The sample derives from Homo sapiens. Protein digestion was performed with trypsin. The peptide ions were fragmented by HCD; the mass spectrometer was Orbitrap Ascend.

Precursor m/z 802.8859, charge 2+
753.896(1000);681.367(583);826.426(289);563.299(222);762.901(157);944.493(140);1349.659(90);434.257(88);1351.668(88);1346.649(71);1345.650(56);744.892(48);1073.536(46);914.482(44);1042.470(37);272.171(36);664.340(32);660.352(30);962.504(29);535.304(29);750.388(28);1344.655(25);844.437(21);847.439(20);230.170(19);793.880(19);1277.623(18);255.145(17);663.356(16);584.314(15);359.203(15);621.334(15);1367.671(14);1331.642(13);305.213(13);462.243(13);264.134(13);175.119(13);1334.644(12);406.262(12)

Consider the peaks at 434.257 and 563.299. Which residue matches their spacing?
The interval measures 129.042 and matches glutamate (E), residue mass 129.043.

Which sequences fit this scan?
1. [+304.2071]-EEPPS[+79.9663]PPQSPR [99%]

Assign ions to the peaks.
753.90  parent-H3PO4++
681.37  y(6)+
826.43  b(5)-H3PO4+
563.30  b(2)+
944.49  y(9)-H3PO4+
434.26  b(1)+
1073.54  y(10)-H3PO4+
1042.47  y(9)+
272.17  y(2)+
664.34  y(6)-NH3+
660.35  b(3)+
535.30  a(2)+
750.39  y(7)-H3PO4+
847.44  y(8)-H3PO4+
793.88  parent-H2O++
255.15  y(2)-NH3+
663.36  y(6)-H2O+
584.31  y(5)+
359.20  y(3)+
305.21  intact tag
175.12  y(1)+
406.26  a(1)+

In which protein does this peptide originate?
Heat shock factor protein 1 (HSF1, Q00613), residues 299 to 309.

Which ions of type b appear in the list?
b1, b2 and b3.